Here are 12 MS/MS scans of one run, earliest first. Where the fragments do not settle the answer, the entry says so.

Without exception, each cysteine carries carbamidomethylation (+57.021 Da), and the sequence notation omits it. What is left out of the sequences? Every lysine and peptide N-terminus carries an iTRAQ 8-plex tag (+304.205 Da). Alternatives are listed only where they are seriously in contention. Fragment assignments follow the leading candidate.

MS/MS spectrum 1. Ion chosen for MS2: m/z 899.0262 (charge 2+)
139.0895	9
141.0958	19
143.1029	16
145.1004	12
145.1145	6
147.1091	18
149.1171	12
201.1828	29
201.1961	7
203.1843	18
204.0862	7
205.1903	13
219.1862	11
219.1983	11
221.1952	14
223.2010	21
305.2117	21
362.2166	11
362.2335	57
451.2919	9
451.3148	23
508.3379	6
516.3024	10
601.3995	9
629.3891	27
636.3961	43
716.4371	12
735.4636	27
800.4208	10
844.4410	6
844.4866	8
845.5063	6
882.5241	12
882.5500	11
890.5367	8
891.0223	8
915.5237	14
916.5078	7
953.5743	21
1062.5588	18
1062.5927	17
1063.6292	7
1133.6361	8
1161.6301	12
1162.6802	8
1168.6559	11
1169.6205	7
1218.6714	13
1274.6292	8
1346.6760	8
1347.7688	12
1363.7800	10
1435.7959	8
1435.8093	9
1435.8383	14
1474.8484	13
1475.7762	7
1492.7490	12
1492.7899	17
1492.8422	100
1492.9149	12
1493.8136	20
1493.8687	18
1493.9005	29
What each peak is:
| m/z | ion |
|---|---|
| 305.2117 | tag ion |
| 362.2335 | b1+ |
| 451.3148 | y1+ |
| 516.3024 | b3+ |
| 601.3995 | a4+ |
| 629.3891 | b4+ |
| 636.3961 | y3+ |
| 716.4371 | b5+ |
| 735.4636 | y4+ |
| 844.4866 | b6+ |
| 882.5241 | y5+ |
| 915.5237 | b7+ |
| 953.5743 | y6+ |
| 1062.5927 | b8+ |
| 1168.6559 | y8+ |
| 1218.6714 | b10+ |
| 1435.8093 | y11+ |
Assignment: GPGLSQAFVGQK
Match confidence: 0.99
Molecular formula: C67[13C]14H133N21[15N]2O22 | Calculated monoisotopic mass: 1796.0406 Da | Precursor error: -1.5 ppm | Backbone bonds with an ion: 10 of 11 | Neutral mass: 1796.038 Da

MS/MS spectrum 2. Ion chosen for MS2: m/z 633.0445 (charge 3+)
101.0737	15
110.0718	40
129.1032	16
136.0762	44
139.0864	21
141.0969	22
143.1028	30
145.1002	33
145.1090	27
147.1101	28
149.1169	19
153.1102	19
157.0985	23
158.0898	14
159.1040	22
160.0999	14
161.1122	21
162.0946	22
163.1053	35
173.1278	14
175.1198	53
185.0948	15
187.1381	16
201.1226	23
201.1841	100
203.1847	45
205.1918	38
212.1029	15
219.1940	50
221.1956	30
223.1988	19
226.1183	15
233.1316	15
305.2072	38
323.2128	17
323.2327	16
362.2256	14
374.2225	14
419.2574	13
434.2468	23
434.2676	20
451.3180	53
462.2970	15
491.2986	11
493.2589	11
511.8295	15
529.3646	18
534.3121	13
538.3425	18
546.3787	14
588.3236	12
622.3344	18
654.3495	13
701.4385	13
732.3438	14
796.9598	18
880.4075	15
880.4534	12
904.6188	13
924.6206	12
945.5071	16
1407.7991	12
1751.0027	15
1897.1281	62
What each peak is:
| m/z | ion |
|---|---|
| 158.0898 | y1-NH3+ |
| 175.1198 | y1+ |
| 434.2468 | b1+ |
| 622.3344 | a3+ |
| 880.4075 | b5+ |
| 904.6188 | y5+ |
| 1897.1281 | precursor+ |
Assignment: ESETELALLKR
Match confidence: 0.55
Other possibilities: M(+15.99)SPVALLLHRAAAAR [0.05]
Another sequence also explains some of the peaks.
Neutral mass: 1896.112 Da

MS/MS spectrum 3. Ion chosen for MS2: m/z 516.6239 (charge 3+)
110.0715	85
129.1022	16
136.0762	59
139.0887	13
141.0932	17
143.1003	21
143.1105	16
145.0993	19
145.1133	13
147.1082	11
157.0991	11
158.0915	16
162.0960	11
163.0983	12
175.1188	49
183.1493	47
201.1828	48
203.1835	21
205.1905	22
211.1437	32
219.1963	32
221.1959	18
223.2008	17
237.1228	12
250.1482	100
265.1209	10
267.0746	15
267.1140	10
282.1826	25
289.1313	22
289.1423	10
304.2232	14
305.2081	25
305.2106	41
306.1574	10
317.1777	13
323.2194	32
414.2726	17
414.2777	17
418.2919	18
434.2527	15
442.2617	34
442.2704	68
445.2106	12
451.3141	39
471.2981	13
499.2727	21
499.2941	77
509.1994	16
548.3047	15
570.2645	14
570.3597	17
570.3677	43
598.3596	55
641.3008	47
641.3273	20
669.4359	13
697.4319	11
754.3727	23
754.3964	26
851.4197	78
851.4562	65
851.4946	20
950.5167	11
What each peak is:
| m/z | ion |
|---|---|
| 110.0715 | H immonium |
| 136.0762 | Y immonium |
| 158.0915 | y1-NH3+ |
| 175.1188 | y1+ |
| 183.1493 | PL-CO internal |
| 211.1437 | PL internal |
| 250.1482 | b2++ |
| 282.1826 | PLA internal |
| 289.1313 | y2-NH3+ |
| 305.2106 | tag ion |
| 306.1574 | y2+ |
| 414.2777 | a1+ |
| 442.2704 | b1+ |
| 471.2981 | a2+ |
| 499.2941 | b2+ |
| 570.2645 | y4+ |
| 570.3677 | a3+ |
| 598.3596 | b3+ |
| 641.3008 | y5+ |
| 669.4359 | a4+ |
| 697.4319 | b4+ |
| 754.3964 | y6+ |
| 851.4562 | y7+ |
| 950.5167 | y8+ |
Assignment: HGVVPLATYMR
Match confidence: 0.99
Molecular formula: C63[13C]7H114N19[15N]O17S | Calculated monoisotopic mass: 1546.8597 Da | Precursor error: -6.3 ppm | Backbone bonds with an ion: 9 of 10 | Neutral mass: 1546.850 Da

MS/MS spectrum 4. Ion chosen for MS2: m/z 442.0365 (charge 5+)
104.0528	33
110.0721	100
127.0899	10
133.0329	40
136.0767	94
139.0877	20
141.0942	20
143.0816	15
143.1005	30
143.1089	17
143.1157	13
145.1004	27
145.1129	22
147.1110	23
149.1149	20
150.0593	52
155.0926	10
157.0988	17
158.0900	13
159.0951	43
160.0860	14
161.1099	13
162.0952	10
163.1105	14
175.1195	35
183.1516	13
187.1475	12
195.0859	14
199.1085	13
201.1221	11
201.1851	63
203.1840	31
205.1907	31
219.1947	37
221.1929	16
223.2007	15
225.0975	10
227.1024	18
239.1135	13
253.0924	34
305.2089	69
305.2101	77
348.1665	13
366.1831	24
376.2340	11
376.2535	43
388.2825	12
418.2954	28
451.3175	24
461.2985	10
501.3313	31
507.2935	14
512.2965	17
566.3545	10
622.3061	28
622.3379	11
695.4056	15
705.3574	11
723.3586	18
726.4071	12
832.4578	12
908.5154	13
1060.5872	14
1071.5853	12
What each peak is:
| m/z | ion |
|---|---|
| 104.0528 | M immonium |
| 136.0767 | Y immonium |
| 158.0900 | y1-NH3+ |
| 175.1195 | y1+ |
| 376.2535 | b1+ |
| 507.2935 | b2+ |
| 622.3061 | b3+ |
| 705.3574 | b4-H2O+ |
| 723.3586 | b4+ |
| 908.5154 | y5+ |
| 1071.5853 | y6+ |
Assignment: AMDTLGIEYGDKER
Match confidence: 0.99
Molecular formula: C81[13C]14H156N24[15N]2O31S | Calculated monoisotopic mass: 2205.1561 Da | Precursor error: -4.5 ppm | Backbone bonds with an ion: 7 of 13 | Neutral mass: 2205.146 Da

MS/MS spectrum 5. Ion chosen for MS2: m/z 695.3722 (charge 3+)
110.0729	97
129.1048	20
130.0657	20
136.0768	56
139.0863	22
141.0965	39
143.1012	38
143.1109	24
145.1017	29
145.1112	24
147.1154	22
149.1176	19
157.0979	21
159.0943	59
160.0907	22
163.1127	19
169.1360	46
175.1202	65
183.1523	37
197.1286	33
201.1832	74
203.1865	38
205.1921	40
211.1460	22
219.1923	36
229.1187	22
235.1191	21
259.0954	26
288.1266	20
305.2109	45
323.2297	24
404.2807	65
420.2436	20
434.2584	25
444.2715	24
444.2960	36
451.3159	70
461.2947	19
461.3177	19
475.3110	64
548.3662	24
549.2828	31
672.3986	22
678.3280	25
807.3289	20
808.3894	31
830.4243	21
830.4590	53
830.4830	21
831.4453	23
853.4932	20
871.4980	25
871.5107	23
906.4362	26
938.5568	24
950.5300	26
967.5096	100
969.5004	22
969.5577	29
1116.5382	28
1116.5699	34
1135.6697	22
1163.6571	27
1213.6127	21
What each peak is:
| m/z | ion |
|---|---|
| 159.0943 | W immonium |
| 175.1202 | y1+ |
| 461.3177 | b1+ |
| 549.2828 | y4+ |
| 678.3280 | y5+ |
| 853.4932 | b5-H2O+ |
| 871.4980 | b5+ |
| 906.4362 | y7+ |
| 950.5300 | b6-H2O+ |
| 1116.5699 | y9+ |
| 1213.6127 | y10+ |
Assignment: RPPESPPIVEEWTSR
Match confidence: 0.99
Molecular formula: C86[13C]7H146N25[15N]O28 | Calculated monoisotopic mass: 2083.1005 Da | Precursor error: -2.8 ppm | Backbone bonds with an ion: 7 of 14 | Neutral mass: 2083.095 Da

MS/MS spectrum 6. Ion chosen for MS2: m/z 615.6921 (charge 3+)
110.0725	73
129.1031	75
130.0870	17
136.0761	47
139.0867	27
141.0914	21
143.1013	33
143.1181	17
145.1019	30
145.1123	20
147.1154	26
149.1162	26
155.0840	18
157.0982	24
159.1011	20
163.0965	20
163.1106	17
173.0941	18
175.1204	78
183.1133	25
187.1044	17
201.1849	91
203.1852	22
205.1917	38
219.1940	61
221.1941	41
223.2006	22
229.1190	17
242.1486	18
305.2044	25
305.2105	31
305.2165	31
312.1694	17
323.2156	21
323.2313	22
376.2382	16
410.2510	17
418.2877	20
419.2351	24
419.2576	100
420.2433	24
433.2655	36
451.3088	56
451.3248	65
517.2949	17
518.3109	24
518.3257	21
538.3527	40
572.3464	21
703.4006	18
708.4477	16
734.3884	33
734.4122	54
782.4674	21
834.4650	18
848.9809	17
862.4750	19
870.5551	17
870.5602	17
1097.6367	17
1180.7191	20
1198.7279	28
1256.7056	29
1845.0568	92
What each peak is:
| m/z | ion |
|---|---|
| 175.1204 | y1+ |
| 305.2165 | tag ion |
| 433.2655 | b1+ |
| 572.3464 | b2-NH3+ |
| 870.5551 | b5+ |
| 1180.7191 | b8-H2O+ |
| 1198.7279 | b8+ |
| 1256.7056 | y11+ |
Assignment: QRPLALNTVEMLR
Match confidence: 0.90
Molecular formula: C73[13C]7H141N24[15N]O22S | Calculated monoisotopic mass: 1844.0609 Da | Precursor error: -3.5 ppm | Backbone bonds with an ion: 5 of 12 | Neutral mass: 1844.054 Da

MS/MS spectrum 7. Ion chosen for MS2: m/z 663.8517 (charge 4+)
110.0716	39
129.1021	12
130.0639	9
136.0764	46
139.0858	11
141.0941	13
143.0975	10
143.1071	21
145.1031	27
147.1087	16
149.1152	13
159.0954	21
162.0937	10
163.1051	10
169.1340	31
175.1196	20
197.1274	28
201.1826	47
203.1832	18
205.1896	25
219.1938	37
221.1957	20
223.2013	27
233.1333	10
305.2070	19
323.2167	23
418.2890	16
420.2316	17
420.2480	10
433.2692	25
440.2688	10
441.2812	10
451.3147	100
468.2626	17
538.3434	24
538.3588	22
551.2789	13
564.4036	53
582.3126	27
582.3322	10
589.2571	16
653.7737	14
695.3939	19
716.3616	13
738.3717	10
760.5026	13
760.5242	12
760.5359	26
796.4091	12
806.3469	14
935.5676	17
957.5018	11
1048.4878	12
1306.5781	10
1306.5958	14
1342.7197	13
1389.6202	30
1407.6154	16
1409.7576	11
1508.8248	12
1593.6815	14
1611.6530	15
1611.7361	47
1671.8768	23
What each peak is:
| m/z | ion |
|---|---|
| 110.0716 | H immonium |
| 420.2316 | b1+ |
| 451.3147 | y1+ |
| 551.2789 | b2+ |
| 564.4036 | y2+ |
| 589.2571 | b7++ |
| 760.5242 | y4+ |
| 806.3469 | b11++ |
| 1048.4878 | b6+ |
| 1306.5781 | b8+ |
| 1389.6202 | b9-H2O+ |
| 1407.6154 | b9+ |
| 1593.6815 | b11-H2O+ |
| 1611.7361 | b11+ |
Assignment: DMLCSHEETFGPLAPVIK
Match confidence: 0.99
Molecular formula: C104[13C]14H190N28[15N]2O34S2 | Calculated monoisotopic mass: 2651.3913 Da | Precursor error: -5.1 ppm | Backbone bonds with an ion: 10 of 17 | Neutral mass: 2651.378 Da

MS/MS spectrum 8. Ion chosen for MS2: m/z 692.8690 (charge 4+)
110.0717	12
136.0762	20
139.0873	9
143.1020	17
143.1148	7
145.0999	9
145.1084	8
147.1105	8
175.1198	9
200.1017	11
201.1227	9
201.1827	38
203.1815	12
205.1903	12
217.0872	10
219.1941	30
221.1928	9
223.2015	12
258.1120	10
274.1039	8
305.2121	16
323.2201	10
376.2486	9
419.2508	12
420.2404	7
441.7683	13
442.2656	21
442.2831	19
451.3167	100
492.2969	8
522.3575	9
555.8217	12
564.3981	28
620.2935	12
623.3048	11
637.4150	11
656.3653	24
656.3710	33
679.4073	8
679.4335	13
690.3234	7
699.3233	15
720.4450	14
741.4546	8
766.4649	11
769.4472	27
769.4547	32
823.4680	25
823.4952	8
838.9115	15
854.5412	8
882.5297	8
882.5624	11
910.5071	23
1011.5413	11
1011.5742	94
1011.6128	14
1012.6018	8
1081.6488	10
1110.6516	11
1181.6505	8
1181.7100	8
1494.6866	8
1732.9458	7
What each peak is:
| m/z | ion |
|---|---|
| 110.0717 | H immonium |
| 274.1039 | TDG internal |
| 305.2121 | tag ion |
| 441.7683 | b5++ |
| 442.2656 | b1+ |
| 451.3167 | y1+ |
| 555.8217 | b7++ |
| 564.3981 | y2+ |
| 656.3653 | b3+ |
| 679.4335 | y3+ |
| 741.4546 | a4+ |
| 766.4649 | y4+ |
| 769.4547 | b4+ |
| 823.4952 | y5+ |
| 854.5412 | a5+ |
| 882.5297 | b5+ |
| 910.5071 | y6+ |
| 1011.5742 | b6+ |
| 1110.6516 | b7+ |
Assignment: HVDLLEVAQETDGFSGSDLK
Match confidence: 0.99
Molecular formula: C107[13C]14H194N30[15N]2O41 | Calculated monoisotopic mass: 2767.4490 Da | Precursor error: -0.7 ppm | Backbone bonds with an ion: 12 of 19 | Neutral mass: 2767.447 Da

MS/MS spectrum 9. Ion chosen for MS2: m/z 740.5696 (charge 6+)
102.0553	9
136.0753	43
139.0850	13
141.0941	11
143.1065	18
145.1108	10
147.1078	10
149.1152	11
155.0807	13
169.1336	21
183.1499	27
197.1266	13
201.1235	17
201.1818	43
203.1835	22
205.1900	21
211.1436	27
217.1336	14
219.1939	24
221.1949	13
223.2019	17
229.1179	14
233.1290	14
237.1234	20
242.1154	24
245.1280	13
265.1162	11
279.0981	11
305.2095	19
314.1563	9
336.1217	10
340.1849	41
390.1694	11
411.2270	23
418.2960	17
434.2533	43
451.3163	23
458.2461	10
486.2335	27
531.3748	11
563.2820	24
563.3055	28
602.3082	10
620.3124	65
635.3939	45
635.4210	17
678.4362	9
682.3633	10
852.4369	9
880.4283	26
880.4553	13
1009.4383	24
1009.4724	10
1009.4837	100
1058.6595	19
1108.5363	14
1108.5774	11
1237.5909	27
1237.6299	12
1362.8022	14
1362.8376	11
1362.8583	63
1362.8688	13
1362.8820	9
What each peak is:
| m/z | ion |
|---|---|
| 102.0553 | E immonium |
| 136.0753 | Y immonium |
| 305.2095 | tag ion |
| 340.1849 | PLE internal |
| 434.2533 | b1+ |
| 451.3163 | y1+ |
| 486.2335 | PGSPF internal |
| 563.3055 | b2+ |
| 602.3082 | b3-H2O+ |
| 620.3124 | b3+ |
| 635.3939 | y3+ |
| 852.4369 | a5+ |
| 880.4283 | b5+ |
| 1009.4724 | b6+ |
| 1108.5363 | b7+ |
| 1237.5909 | b8+ |
| 1362.8583 | y7+ |
Assignment: EEGPYEVEVTYDGVPVPGSPFPLEALPPTKPSK
Match confidence: 0.90
Molecular formula: C184[13C]21H317N44[15N]3O61 | Calculated monoisotopic mass: 4437.3764 Da | Precursor error: -0.5 ppm | Backbone bonds with an ion: 10 of 32 | Neutral mass: 4437.374 Da

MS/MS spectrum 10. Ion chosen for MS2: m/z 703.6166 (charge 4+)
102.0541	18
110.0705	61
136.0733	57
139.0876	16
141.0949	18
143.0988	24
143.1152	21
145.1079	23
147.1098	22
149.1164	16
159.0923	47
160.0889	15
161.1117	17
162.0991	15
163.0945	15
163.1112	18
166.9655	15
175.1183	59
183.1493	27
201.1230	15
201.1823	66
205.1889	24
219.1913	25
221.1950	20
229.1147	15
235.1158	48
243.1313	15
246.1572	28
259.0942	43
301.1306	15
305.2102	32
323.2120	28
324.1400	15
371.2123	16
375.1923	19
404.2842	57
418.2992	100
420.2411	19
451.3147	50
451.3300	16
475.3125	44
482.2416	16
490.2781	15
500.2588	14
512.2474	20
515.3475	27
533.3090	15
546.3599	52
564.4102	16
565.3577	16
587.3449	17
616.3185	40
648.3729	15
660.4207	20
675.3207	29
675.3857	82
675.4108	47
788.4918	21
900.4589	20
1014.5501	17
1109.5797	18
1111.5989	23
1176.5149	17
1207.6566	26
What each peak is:
| m/z | ion |
|---|---|
| 102.0541 | E immonium |
| 110.0705 | H immonium |
| 136.0733 | Y immonium |
| 159.0923 | W immonium |
| 175.1183 | y1+ |
| 246.1572 | y2+ |
| 305.2102 | tag ion |
| 375.1923 | y3+ |
| 404.2842 | b1+ |
| 475.3125 | b2+ |
| 512.2474 | y4+ |
| 546.3599 | b3+ |
| 675.3207 | y5+ |
| 675.3857 | b4+ |
| 788.4918 | b5+ |
| 1176.5149 | y10+ |
Assignment: VAAELLSLNPHWDGDTIYHEAR
Match confidence: 0.99
Molecular formula: C119[13C]7H191N34[15N]O38 | Calculated monoisotopic mass: 2810.4294 Da | Precursor error: +2.8 ppm | Backbone bonds with an ion: 11 of 21 | Neutral mass: 2810.437 Da

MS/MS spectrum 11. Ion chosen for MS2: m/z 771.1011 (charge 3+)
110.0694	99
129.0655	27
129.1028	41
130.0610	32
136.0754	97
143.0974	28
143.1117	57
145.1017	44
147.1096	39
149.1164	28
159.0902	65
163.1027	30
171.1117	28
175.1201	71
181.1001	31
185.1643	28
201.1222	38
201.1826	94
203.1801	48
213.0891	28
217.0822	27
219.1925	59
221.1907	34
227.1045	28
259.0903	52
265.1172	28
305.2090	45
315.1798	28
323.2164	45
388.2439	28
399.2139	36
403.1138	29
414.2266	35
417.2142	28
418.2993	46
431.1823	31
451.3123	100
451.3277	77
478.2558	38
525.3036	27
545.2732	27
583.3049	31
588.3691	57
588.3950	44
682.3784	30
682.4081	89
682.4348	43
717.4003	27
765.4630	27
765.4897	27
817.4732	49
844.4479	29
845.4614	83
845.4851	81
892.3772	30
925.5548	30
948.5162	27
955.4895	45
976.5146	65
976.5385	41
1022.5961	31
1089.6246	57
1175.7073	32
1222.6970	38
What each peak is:
| m/z | ion |
|---|---|
| 110.0694 | H immonium |
| 136.0754 | Y immonium |
| 305.2090 | tag ion |
| 417.2142 | PTFA internal |
| 451.3123 | y1+ |
| 588.3691 | y2+ |
| 682.4081 | b3+ |
| 817.4732 | a4+ |
| 845.4614 | b4+ |
| 948.5162 | a5+ |
| 976.5146 | b5+ |
| 1222.6970 | y8+ |
Assignment: TYLYMLPTFAFAHK
Match confidence: 0.90
Molecular formula: C98[13C]14H167N23[15N]2O25S | Calculated monoisotopic mass: 2310.2696 Da | Precursor error: +5.1 ppm | Backbone bonds with an ion: 6 of 13 | Neutral mass: 2310.281 Da

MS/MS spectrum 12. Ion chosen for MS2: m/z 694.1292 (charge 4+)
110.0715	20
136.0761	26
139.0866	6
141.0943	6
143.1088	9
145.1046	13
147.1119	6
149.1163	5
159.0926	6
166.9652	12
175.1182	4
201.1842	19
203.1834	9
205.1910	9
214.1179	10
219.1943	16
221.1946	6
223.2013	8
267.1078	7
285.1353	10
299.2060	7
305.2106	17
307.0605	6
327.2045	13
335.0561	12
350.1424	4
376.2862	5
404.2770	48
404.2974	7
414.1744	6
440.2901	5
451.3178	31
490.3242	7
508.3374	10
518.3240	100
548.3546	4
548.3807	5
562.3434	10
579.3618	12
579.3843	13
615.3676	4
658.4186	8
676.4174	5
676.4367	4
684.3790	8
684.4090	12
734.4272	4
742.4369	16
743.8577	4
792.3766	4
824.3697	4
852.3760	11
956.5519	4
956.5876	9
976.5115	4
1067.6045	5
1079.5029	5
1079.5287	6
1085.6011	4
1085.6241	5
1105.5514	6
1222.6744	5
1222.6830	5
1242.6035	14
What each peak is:
| m/z | ion |
|---|---|
| 110.0715 | H immonium |
| 159.0926 | W immonium |
| 305.2106 | tag ion |
| 451.3178 | y1+ |
| 508.3374 | y2+ |
| 562.3434 | y3-NH3+ |
| 579.3843 | y3+ |
| 658.4186 | y4-H2O+ |
| 676.4367 | y4+ |
| 743.8577 | b10++ |
| 792.3766 | b4+ |
| 976.5115 | b6+ |
| 1105.5514 | b7+ |
| 1242.6035 | b8+ |
Assignment: DEGWLAEHMLILGITNPAGK
Match confidence: 0.90
Molecular formula: C111[13C]14H201N31[15N]2O35S | Calculated monoisotopic mass: 2772.5094 Da | Precursor error: -7.8 ppm | Backbone bonds with an ion: 9 of 19 | Neutral mass: 2772.488 Da

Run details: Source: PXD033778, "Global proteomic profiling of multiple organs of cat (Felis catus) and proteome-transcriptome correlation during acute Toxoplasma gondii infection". Organism(s): Felis catus. Recorded for this sample: time: 7 days post-infection. The protease here was trypsin. Note that the instrument was TripleTOF 5600.